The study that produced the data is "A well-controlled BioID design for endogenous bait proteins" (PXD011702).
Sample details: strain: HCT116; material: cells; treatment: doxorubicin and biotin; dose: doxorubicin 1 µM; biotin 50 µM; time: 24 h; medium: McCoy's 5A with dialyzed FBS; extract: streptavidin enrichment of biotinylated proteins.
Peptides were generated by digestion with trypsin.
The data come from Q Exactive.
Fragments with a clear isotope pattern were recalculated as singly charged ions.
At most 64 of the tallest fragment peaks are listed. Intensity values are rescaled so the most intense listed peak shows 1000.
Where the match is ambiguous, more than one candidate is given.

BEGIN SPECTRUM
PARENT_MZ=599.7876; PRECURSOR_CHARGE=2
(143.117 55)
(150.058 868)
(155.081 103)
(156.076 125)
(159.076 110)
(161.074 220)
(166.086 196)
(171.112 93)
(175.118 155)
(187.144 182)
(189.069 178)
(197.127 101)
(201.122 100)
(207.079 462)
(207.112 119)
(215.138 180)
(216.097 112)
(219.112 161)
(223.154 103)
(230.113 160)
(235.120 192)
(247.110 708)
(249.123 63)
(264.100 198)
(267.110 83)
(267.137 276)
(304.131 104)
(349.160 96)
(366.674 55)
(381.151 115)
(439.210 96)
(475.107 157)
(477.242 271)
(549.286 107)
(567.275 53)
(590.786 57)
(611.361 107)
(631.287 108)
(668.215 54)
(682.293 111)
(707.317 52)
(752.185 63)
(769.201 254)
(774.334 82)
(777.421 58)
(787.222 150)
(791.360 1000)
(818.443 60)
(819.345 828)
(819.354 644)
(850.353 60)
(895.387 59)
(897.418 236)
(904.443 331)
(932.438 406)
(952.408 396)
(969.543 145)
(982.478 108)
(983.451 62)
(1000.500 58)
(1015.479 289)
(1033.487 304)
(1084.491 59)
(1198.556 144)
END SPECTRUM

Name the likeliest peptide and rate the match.
GMLHQDHITF
Probability correct: 0.99

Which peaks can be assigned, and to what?
166.086 (y1) | 897.418 (y7) | 189.069 (b2) | 439.210 (b4) | 567.275 (b5) | 682.293 (b6) | 819.354 (b7) | 932.438 (b8) | 1033.487 (b9) | 249.123 (y2-H2O) | 1015.479 (b9-H2O) | 161.074 (a2) | 791.360 (a7) | 904.443 (a8) | 590.786 (prec-H2O++) | 381.151 (int HQD)